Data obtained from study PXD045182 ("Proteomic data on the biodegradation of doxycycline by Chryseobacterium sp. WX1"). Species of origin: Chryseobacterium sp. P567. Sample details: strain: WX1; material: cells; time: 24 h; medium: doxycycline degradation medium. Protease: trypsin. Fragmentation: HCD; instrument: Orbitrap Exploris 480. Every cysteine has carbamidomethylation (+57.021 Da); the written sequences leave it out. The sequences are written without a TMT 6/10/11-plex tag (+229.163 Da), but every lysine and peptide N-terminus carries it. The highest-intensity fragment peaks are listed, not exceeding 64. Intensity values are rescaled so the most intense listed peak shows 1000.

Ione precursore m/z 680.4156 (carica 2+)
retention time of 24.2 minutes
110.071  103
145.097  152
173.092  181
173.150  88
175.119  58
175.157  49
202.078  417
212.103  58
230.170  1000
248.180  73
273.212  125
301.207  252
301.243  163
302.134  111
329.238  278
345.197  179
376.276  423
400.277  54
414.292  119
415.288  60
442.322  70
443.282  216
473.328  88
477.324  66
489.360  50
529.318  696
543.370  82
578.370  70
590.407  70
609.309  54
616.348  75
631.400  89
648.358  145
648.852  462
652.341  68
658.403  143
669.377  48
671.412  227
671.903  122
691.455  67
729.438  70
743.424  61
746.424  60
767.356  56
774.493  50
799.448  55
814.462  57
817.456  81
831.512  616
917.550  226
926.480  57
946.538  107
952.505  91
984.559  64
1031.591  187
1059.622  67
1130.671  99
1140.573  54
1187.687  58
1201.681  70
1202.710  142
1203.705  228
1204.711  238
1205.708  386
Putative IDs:
1. VNPETTIK | high
Molecular formula: C55[13C]8H108N12[15N]2O18
Precursor mass error: -0.6 ppm
Bonds covered: 6 of 7
Source protein: CBS domain-containing protein (EU348_01205, A0A411DHM5)
Position in protein: 96-103
Termini: one end was not made by the enzyme
Identified fragments:
110.071  103 <?>
145.097  152 <?>
173.092  181 <?>
173.150  88 <?>
175.119  58 <?>
175.157  49 <?>
202.078  417 <?>
212.103  58 <?>
230.170  1000 <tag ion>
248.180  73 <?>
273.212  125 <?>
301.207  252 <?>
301.243  163 <a1>
302.134  111 <?>
329.238  278 <b1>
345.197  179 <?>
376.276  423 <y1>
400.277  54 <?>
414.292  119 <?>
415.288  60 <a2>
442.322  70 <?>
443.282  216 <b2>
473.328  88 <?>
477.324  66 <?>
489.360  50 <y2>
529.318  696 <?>
543.370  82 <?>
578.370  70 <?>
590.407  70 <y3>
609.309  54 <?>
616.348  75 <?>
631.400  89 <?>
648.358  145 <?>
648.852  462 <?>
652.341  68 <?>
658.403  143 <?>
669.377  48 <b4>
671.412  227 <prec-18(2+)>
671.903  122 <prec-17(2+)>
691.455  67 <y4>
729.438  70 <?>
743.424  61 <?>
746.424  60 <?>
767.356  56 <?>
774.493  50 <?>
799.448  55 <?>
814.462  57 <?>
817.456  81 <?>
831.512  616 <?>
917.550  226 <y6>
926.480  57 <?>
946.538  107 <?>
952.505  91 <?>
984.559  64 <b7>
1031.591  187 <y7>
1059.622  67 <?>
1130.671  99 <?>
1140.573  54 <?>
1187.687  58 <?>
1201.681  70 <?>
1202.710  142 <?>
1203.705  228 <?>
1204.711  238 <?>
1205.708  386 <?>